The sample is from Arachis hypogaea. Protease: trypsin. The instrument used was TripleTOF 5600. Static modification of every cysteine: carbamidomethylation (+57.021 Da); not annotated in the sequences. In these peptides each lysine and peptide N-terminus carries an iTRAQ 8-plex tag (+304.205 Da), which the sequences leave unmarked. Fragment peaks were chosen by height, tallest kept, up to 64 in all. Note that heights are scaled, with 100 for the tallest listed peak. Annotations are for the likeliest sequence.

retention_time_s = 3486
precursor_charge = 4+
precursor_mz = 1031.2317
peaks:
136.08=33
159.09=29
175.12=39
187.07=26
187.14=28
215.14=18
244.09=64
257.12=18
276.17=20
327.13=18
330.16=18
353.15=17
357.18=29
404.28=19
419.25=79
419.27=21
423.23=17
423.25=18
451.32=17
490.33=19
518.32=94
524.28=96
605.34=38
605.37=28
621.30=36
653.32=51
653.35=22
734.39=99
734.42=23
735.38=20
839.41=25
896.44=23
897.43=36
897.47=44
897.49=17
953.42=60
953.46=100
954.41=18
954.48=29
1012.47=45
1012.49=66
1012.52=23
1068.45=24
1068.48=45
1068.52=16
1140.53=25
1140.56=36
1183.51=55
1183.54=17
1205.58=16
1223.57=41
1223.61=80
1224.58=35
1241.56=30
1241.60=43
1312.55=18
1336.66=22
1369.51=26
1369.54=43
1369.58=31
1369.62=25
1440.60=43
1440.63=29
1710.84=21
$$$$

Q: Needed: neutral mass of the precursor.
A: With 1.00728 as the proton mass, (m/z − 1.00728) × 4 = 4120.898 Da.

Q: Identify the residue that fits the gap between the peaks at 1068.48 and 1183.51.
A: The residue matching the gap of 115.03 is aspartate (D), residue mass 115.03.

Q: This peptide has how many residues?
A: Length: 35 residues.

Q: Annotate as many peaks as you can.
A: 175.12: y1 +R, 276.17: y2 +T, 423.23: y3 +F, 524.28: y4 +T, 653.32: y5 +E, 839.41: y6 +W, 896.44: y7 +G, 953.46: y8 +G, 1068.48: y9 +D, 1183.51: y10 +D, 1312.55: y11 +E, 1369.58: y12 +G, 1440.60: y13 +A, 419.25: b1 +N, 518.32: b2 +V, 605.37: b3 +S, 734.39: b4 +E, 897.47: b5 +Y, 1012.49: b6 +D, 1140.56: b7 +Q, 1241.60: b8 +T, 1710.84: b12, 1223.57: b8-H2O, 1224.58: b8-NH3, 1336.66: b9-H2O, 490.33: a2, 187.07: int. AD, 187.14: int. TI-CO, 215.14: int. TI, 357.18: int. IDQ, 136.08: imm. Y, 159.09: imm. W

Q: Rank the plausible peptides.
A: NVSEYDQTIDQLAQGVADTTLDAGEDDGGWETFTR (prob. 99%)